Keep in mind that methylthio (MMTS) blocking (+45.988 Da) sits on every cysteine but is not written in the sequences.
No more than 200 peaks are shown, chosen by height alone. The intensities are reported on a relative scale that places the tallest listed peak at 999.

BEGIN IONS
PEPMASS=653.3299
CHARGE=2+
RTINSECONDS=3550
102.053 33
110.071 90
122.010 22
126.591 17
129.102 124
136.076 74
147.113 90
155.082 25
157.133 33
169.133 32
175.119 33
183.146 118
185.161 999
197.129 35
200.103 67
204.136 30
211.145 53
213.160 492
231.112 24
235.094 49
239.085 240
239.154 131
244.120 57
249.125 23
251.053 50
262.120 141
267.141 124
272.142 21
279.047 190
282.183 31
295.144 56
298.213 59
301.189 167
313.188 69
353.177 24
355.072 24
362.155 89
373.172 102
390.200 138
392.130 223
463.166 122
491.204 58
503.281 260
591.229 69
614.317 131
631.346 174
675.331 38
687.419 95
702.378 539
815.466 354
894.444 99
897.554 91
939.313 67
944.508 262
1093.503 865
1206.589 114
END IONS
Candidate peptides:
- VLCELAQLQDK: very high
Mods: only the fixed ones | Elemental formula: C55H96N14O18S2 | Error: -1.2 ppm | Share of listed intensity explained: 59% | Cleavages seen: 9 of 10 | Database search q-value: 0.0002 | Precursor neutral mass: 1304.645 Da
Fragment assignments:
m/z 129.102: y1-H2O+
m/z 147.113: y1+
m/z 200.103: internal AQ
m/z 213.160: b2+
m/z 251.053: internal CE-CO
m/z 279.047: internal CE
m/z 313.188: internal LAQ
m/z 362.155: b3+
m/z 373.172: y3-NH3+
m/z 390.200: y3+
m/z 392.130: internal LCE
m/z 463.166: internal CELA
m/z 491.204: b4+
m/z 503.281: y4+
m/z 614.317: y5-NH3+
m/z 631.346: y5+
m/z 675.331: b6+
m/z 702.378: y6+
m/z 815.466: y7+
m/z 944.508: y8+
m/z 1093.503: y9+
m/z 1206.589: y10+

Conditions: Sample organism: Acipenser baerii. The sample was digested using trypsin. Instrument of acquisition: Orbitrap Exploris 480.